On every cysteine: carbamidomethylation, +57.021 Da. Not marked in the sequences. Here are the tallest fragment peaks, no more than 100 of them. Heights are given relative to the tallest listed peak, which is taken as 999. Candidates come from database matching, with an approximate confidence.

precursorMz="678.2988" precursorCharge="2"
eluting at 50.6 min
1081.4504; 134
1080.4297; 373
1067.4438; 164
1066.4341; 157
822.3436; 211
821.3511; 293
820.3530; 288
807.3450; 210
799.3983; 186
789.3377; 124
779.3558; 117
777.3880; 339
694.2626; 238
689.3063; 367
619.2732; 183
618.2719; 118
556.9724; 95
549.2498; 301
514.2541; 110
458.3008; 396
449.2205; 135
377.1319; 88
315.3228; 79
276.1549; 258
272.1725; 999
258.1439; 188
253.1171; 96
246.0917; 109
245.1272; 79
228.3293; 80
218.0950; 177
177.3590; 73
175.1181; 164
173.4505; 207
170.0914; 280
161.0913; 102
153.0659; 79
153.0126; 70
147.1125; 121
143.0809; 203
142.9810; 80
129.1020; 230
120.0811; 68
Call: [Gln->pyro-Glu]-QPSCTHISADEK, 0.90
Chemical formula: C55H86N16O22S
Monoisotopic mass: 1354.5823 Da
Bonds covered: 5 of 11
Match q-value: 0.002
Protein match: MAX gene-associated protein (MGA, Q8IWI9)
Measured neutral mass: 1354.583 Da
Fragment annotation: y1 (147.1125), y2 (276.1549), y5 (549.2498), y7 (799.3983), b6 (694.2626), b7 (807.3450), b10 (1080.4297), y1-H2O (129.1020), y2-H2O (258.1439), b7-H2O (789.3377)

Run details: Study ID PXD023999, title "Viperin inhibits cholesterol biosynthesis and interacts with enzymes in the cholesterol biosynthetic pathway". Species: Homo sapiens. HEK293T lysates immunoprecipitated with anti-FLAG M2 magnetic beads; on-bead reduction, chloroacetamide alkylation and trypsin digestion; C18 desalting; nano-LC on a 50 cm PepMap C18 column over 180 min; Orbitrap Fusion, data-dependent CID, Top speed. Experimental condition: strain: HEK293T; material: cells; genotype: 3x-FLAG empty vector; treatment: anti-FLAG pull-down; extract: anti-FLAG immunoprecipitation. Enzyme: trypsin. Fragment spectra were generated by HCD and measured on Orbitrap Fusion.